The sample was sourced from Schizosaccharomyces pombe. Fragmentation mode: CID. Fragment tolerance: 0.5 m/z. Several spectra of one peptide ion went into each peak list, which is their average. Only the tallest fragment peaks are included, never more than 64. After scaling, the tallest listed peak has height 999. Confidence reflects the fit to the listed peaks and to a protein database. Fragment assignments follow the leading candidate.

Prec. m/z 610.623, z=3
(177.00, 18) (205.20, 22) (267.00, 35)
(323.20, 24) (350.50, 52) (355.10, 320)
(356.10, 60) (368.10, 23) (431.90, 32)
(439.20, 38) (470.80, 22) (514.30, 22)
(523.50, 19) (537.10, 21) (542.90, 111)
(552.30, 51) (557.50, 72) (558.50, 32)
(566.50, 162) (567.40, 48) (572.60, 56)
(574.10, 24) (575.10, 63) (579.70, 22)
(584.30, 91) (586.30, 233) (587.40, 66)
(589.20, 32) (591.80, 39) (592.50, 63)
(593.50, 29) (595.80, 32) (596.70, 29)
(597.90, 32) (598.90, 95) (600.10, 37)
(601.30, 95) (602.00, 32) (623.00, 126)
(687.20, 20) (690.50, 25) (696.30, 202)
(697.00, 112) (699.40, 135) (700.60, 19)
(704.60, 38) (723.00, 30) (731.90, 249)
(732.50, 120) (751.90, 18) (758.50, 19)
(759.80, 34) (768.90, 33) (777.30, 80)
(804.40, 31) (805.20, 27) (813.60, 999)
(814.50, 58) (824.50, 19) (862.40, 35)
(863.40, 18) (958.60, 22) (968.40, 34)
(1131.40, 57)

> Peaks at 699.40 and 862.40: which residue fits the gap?
Between the peaks lies a gap of 163.00, matching tyrosine (Y), for which the residue mass is 163.06.

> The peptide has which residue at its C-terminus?
K, lysine.

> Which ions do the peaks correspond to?
699.40: y5; 862.40: y6 +Y; 696.30: y11++; 731.90: y12++ +A; 813.60: y13++ +Y; 542.90: y13+++; 205.20: b2 +GF; 368.10: b3 +Y; 439.20: b4 +A; 824.50: b7 +FTH; 968.40: b9 +SG; 1131.40: b10 +Y; 566.50: b10++; 768.90: b13++ +LYE; 586.30: y4 or b5; 623.00: y10++ or b11++; 700.60: y5 13C; 863.40: y6 13C

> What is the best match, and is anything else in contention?
GFYAFTHSGYLYEFK 0.99

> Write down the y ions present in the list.
y5, y6, y11, y12 and y13.

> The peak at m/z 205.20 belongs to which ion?
Peak at m/z 205.20, assigned b2: the first 2 residues (GF), charge 1+.